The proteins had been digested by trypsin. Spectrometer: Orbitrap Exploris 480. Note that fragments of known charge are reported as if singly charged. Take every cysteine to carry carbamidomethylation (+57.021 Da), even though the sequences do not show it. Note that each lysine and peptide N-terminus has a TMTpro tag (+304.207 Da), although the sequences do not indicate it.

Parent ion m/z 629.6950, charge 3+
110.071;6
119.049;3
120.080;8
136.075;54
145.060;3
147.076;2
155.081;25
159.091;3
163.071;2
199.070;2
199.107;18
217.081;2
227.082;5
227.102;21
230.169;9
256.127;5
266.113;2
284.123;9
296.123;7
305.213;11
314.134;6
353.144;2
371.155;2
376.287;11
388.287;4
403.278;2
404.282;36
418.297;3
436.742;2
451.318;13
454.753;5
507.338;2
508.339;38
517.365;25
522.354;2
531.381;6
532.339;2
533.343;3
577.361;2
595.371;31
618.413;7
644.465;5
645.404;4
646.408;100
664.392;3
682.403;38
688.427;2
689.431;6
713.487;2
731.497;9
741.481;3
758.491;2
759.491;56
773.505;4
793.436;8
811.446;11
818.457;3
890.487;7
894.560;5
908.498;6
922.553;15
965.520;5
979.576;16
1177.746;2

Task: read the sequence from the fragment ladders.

The precursor appears at m/z 629.6950 with charge 3+; its neutral mass is 1886.063 Da.

Take water plus a proton (19.018) as the start and read the y series from the C-terminus:
y1 451.318: +432.300 = K(+304.21)
y2 508.339: +57.021 = G
y3 595.371: +87.032 = S
y4 682.403: +87.032 = S
y5 811.446: +129.043 = E
y6 908.498: +97.052 = P
y7 965.520: +57.022 = G
Step from the final y ion to the whole peptide (MH+): 921.55 = a stretch that the mass alone does not identify

b ladder, starting at 1.007 for a proton, read from the N-terminus:
b1 404.282: +403.275 = V with the terminal +304.21
b2 517.365: +113.083 = L/I
b3 646.408: +129.043 = E
b4 759.491: +113.083 = L/I
b5 922.553: +163.062 = Y
b6 979.576: +57.023 = G

The peptide assignment is VIEIYGPESSGK, for which the calculated mass is 1886.065 Da. Note that the steps do not separate L from I.

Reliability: 0.99
Annotation: 136.075: imm Y, 145.060: int(SG), 155.081: int(GP), 199.070: int(ES-H2O), 199.107: int(PE-CO), 217.081: int(ES), 227.102: int(PE), 266.113: int(GPE-H2O), 284.123: int(GPE), 296.123: int(PES-H2O), 305.213: tag ion, 314.134: int(PES), 371.155: int(GPES), 376.287: a1, 404.282: b1, 451.318: y1, 454.753: y6²⁺, 508.339: y2, 517.365: b2, 577.361: y3-H2O, 595.371: y3, 618.413: a3, 646.408: b3, 664.392: y4-H2O, 682.403: y4, 731.497: a4, 741.481: b4-H2O, 759.491: b4, 793.436: y5-H2O, 811.446: y5, 890.487: y6-H2O, 894.560: a5, 908.498: y6, 922.553: b5, 965.520: y7, 979.576: b6